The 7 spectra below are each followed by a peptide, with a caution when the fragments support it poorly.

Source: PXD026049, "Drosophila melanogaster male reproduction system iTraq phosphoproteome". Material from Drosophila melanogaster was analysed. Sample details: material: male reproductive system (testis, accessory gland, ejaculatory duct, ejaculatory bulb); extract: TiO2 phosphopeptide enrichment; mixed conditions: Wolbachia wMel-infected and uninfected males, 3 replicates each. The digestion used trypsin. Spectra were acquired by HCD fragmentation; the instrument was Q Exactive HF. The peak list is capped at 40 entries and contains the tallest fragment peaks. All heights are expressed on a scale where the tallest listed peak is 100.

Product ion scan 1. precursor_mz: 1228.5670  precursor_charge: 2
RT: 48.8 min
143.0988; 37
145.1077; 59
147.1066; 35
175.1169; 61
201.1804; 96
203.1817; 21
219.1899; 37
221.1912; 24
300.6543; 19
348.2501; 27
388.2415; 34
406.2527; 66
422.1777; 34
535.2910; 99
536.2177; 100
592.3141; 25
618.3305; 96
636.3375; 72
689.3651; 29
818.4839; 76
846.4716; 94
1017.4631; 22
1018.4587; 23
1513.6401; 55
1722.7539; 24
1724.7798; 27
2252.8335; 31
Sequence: (itraq8)-TETPIPPADDALS(ph)IDNSC(cam)R, fairly confident, 90%
Molecular formula: C92[13C]7H163N27[15N]O40PS
Precursor error: -2.1 ppm
Precursor neutral mass: 2455.119 Da
Order not shown by the fragments: P4-I5, P6-D15, S17-C18
What each peak is:
143.0988; 37 = none
145.1077; 59 = none
147.1066; 35 = none
175.1169; 61 = y1
201.1804; 96 = none
203.1817; 21 = none
219.1899; 37 = none
221.1912; 24 = none
300.6543; 19 = none
348.2501; 27 = none
388.2415; 34 = none
406.2527; 66 = b1
422.1777; 34 = y3
535.2910; 99 = b2
536.2177; 100 = y4
592.3141; 25 = none
618.3305; 96 = b3-H2O
636.3375; 72 = b3
689.3651; 29 = none
818.4839; 76 = a5
846.4716; 94 = b5
1017.4631; 22 = y9-H3PO4
1018.4587; 23 = y9-H3PO4 M+1
1513.6401; 55 = none
1722.7539; 24 = none
1724.7798; 27 = none
2252.8335; 31 = none

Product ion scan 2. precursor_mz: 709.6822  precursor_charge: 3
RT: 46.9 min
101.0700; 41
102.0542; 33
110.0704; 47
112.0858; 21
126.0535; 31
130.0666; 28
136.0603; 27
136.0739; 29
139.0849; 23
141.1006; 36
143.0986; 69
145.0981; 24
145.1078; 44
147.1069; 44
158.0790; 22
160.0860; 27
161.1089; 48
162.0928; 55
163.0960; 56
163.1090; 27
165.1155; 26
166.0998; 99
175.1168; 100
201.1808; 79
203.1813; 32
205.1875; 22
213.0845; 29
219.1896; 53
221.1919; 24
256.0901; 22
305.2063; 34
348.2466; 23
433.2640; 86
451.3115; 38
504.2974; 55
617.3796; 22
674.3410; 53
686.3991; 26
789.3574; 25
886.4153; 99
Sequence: (itraq8)-QAIS(ph)LDGTAPDQELER, fairly confident, 85%
Molecular formula: C79[13C]7H144N24[15N]O35P
Precursor error: +2.3 ppm
Precursor neutral mass: 2126.025 Da
Order not shown by the fragments: A2-A9, P10-D11, Q12-E15
What each peak is:
101.0700; 41 = imm. Q
102.0542; 33 = imm. E
110.0704; 47 = none
112.0858; 21 = imm. R-NH3
126.0535; 31 = none
130.0666; 28 = none
136.0603; 27 = none
136.0739; 29 = none
139.0849; 23 = none
141.1006; 36 = none
143.0986; 69 = none
145.0981; 24 = none
145.1078; 44 = none
147.1069; 44 = none
158.0790; 22 = none
160.0860; 27 = none
161.1089; 48 = none
162.0928; 55 = none
163.0960; 56 = none
163.1090; 27 = none
165.1155; 26 = none
166.0998; 99 = none
175.1168; 100 = y1
201.1808; 79 = none
203.1813; 32 = none
205.1875; 22 = none
213.0845; 29 = none
219.1896; 53 = none
221.1919; 24 = none
256.0901; 22 = none
305.2063; 34 = none
348.2466; 23 = none
433.2640; 86 = b1
451.3115; 38 = none
504.2974; 55 = none
617.3796; 22 = none
674.3410; 53 = y5
686.3991; 26 = none
789.3574; 25 = none
886.4153; 99 = y7

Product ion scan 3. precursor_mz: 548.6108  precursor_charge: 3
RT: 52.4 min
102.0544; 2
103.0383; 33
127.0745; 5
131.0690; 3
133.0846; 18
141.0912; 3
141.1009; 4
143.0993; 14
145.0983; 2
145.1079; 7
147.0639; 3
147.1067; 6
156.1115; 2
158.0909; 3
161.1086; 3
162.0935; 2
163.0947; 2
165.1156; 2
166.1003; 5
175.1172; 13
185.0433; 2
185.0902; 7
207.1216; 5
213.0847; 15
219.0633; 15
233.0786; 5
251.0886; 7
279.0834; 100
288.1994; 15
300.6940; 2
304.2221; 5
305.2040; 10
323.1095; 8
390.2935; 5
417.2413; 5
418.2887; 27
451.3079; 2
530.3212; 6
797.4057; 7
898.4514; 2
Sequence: (itraq8)-IPDTS(ph)SELELR, doubtful, 35%; alternatively (itraq8)-IPDTSS(ph)ELELR, doubtful, 35%; alternatively (itraq8)-IPDT(ph)SSELELR, doubtful, 25%
Localization is not certain.
Precursor neutral mass: 1642.811 Da
What each peak is (top candidate):
102.0544; 2 = imm. E
103.0383; 33 = none
127.0745; 5 = none
131.0690; 3 = none
133.0846; 18 = none
141.0912; 3 = none
141.1009; 4 = none
143.0993; 14 = none
145.0983; 2 = none
145.1079; 7 = none
147.0639; 3 = none
147.1067; 6 = none
156.1115; 2 = none
158.0909; 3 = y1-NH3
161.1086; 3 = none
162.0935; 2 = none
163.0947; 2 = none
165.1156; 2 = none
166.1003; 5 = none
175.1172; 13 = y1
185.0433; 2 = none
185.0902; 7 = none
207.1216; 5 = none
213.0847; 15 = none
219.0633; 15 = none
233.0786; 5 = none
251.0886; 7 = none
279.0834; 100 = none
288.1994; 15 = y2
300.6940; 2 = none
304.2221; 5 = none
305.2040; 10 = none
323.1095; 8 = none
390.2935; 5 = a1
417.2413; 5 = y3
418.2887; 27 = b1
451.3079; 2 = none
530.3212; 6 = y4
797.4057; 7 = none
898.4514; 2 = none

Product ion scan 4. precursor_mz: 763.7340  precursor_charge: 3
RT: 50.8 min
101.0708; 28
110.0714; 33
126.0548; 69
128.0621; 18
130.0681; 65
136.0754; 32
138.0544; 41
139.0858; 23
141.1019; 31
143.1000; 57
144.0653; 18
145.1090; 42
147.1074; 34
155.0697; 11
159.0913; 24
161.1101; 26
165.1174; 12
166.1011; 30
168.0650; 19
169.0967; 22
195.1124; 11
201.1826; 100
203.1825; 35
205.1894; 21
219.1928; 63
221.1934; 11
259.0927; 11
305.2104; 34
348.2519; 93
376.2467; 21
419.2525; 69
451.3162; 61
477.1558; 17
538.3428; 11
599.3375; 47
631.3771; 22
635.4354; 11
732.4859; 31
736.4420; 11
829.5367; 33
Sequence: (itraq8)-NPT(ph)PPPGWNDPPALK(itraq8), fairly confident, 90%
Molecular formula: C88[13C]14H158N25[15N]2O30P
Precursor error: -0.6 ppm
Precursor neutral mass: 2288.180 Da
Order not shown by the fragments: P2-D10, A13-L14
What each peak is:
101.0708; 28 = none
110.0714; 33 = none
126.0548; 69 = none
128.0621; 18 = none
130.0681; 65 = none
136.0754; 32 = none
138.0544; 41 = none
139.0858; 23 = none
141.1019; 31 = none
143.1000; 57 = none
144.0653; 18 = none
145.1090; 42 = none
147.1074; 34 = none
155.0697; 11 = none
159.0913; 24 = imm. W
161.1101; 26 = none
165.1174; 12 = none
166.1011; 30 = none
168.0650; 19 = none
169.0967; 22 = none
195.1124; 11 = none
201.1826; 100 = none
203.1825; 35 = none
205.1894; 21 = none
219.1928; 63 = none
221.1934; 11 = none
259.0927; 11 = none
305.2104; 34 = intact tag
348.2519; 93 = none
376.2467; 21 = none
419.2525; 69 = b1
451.3162; 61 = y1
477.1558; 17 = none
538.3428; 11 = none
599.3375; 47 = b3-H3PO4
631.3771; 22 = none
635.4354; 11 = y3
732.4859; 31 = y4
736.4420; 11 = none
829.5367; 33 = y5

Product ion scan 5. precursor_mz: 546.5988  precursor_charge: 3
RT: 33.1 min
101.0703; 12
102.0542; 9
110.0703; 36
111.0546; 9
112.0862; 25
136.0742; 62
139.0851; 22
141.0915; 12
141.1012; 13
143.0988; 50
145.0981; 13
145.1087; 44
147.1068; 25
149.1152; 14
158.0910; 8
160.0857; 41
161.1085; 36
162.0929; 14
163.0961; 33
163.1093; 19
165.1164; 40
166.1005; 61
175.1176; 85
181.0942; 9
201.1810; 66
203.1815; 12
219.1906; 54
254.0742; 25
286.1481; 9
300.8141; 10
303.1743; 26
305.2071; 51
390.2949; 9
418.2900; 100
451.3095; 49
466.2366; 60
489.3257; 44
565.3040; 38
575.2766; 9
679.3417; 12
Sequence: (itraq8)-LASS(ph)DTNVYQR, tentative, 45%; alternatively (itraq8)-LASSDT(ph)NVYQR, doubtful, 35%; alternatively (itraq8)-LAS(ph)SDTNVYQR, doubtful, 20%
Localization is not certain.
Precursor neutral mass: 1636.775 Da
What each peak is (top candidate):
101.0703; 12 = imm. Q
102.0542; 9 = none
110.0703; 36 = none
111.0546; 9 = none
112.0862; 25 = imm. R-NH3
136.0742; 62 = imm. Y
139.0851; 22 = none
141.0915; 12 = none
141.1012; 13 = none
143.0988; 50 = none
145.0981; 13 = none
145.1087; 44 = none
147.1068; 25 = none
149.1152; 14 = none
158.0910; 8 = y1-NH3
160.0857; 41 = none
161.1085; 36 = none
162.0929; 14 = none
163.0961; 33 = none
163.1093; 19 = none
165.1164; 40 = none
166.1005; 61 = none
175.1176; 85 = y1
181.0942; 9 = none
201.1810; 66 = none
203.1815; 12 = none
219.1906; 54 = none
254.0742; 25 = none
286.1481; 9 = y2-NH3
300.8141; 10 = none
303.1743; 26 = y2
305.2071; 51 = intact tag
390.2949; 9 = a1
418.2900; 100 = b1
451.3095; 49 = none
466.2366; 60 = y3
489.3257; 44 = b2
565.3040; 38 = y4
575.2766; 9 = none
679.3417; 12 = y5

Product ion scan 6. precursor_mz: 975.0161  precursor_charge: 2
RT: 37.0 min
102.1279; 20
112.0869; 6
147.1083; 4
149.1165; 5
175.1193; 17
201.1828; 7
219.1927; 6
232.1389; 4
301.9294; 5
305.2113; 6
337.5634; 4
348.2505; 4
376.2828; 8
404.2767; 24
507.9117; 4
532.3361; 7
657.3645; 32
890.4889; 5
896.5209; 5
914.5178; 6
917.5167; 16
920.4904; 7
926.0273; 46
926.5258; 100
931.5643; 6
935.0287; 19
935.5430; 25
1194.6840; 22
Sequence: (itraq8)-VQATARPPS(ph)PLNTGR, fairly confident, 90%
Molecular formula: C73[13C]7H138N26[15N]O27P
Precursor error: -1.1 ppm
Precursor neutral mass: 1948.018 Da
Order not shown by the fragments: A3-R6, P7-S9, P10-T13
What each peak is:
102.1279; 20 = none
112.0869; 6 = imm. R-NH3
147.1083; 4 = none
149.1165; 5 = none
175.1193; 17 = y1
201.1828; 7 = none
219.1927; 6 = none
232.1389; 4 = y2
301.9294; 5 = none
305.2113; 6 = intact tag
337.5634; 4 = none
348.2505; 4 = none
376.2828; 8 = a1
404.2767; 24 = b1
507.9117; 4 = none
532.3361; 7 = b2
657.3645; 32 = y6
890.4889; 5 = none
896.5209; 5 = none
914.5178; 6 = b6-NH3
917.5167; 16 = none
920.4904; 7 = y9-H3PO4
926.0273; 46 = prec-H3PO4++
926.5258; 100 = prec-H3PO4++ M+1
931.5643; 6 = b6
935.0287; 19 = none
935.5430; 25 = none
1194.6840; 22 = b9-H3PO4

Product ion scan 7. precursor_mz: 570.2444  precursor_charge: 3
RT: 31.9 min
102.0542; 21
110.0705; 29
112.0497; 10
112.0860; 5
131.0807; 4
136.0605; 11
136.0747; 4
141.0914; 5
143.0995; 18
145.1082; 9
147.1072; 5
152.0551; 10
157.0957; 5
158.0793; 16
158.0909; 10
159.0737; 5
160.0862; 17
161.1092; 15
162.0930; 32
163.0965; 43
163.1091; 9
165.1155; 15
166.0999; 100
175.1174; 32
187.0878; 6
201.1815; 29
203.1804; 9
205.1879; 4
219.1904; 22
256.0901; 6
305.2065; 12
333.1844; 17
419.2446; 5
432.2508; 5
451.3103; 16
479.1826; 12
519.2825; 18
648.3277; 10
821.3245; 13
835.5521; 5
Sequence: (ac)-ST(ph)EHLNDAAESVSAR, tentative, 50%; alternatively (ac)-S(ph)TEHLNDAAESVSAR, doubtful, 35%
Localization is not certain.
Precursor neutral mass: 1707.711 Da
What each peak is (top candidate):
102.0542; 21 = a1
110.0705; 29 = imm. H
112.0497; 10 = none
112.0860; 5 = imm. R-NH3
131.0807; 4 = none
136.0605; 11 = none
136.0747; 4 = none
141.0914; 5 = none
143.0995; 18 = none
145.1082; 9 = none
147.1072; 5 = none
152.0551; 10 = none
157.0957; 5 = none
158.0793; 16 = none
158.0909; 10 = y1-NH3
159.0737; 5 = none
160.0862; 17 = none
161.1092; 15 = none
162.0930; 32 = none
163.0965; 43 = none
163.1091; 9 = none
165.1155; 15 = none
166.0999; 100 = none
175.1174; 32 = y1
187.0878; 6 = none
201.1815; 29 = none
203.1804; 9 = none
205.1879; 4 = none
219.1904; 22 = none
256.0901; 6 = none
305.2065; 12 = none
333.1844; 17 = y3
419.2446; 5 = none
432.2508; 5 = y4
451.3103; 16 = none
479.1826; 12 = b4-H3PO4
519.2825; 18 = y5
648.3277; 10 = y6
821.3245; 13 = b7-H3PO4
835.5521; 5 = none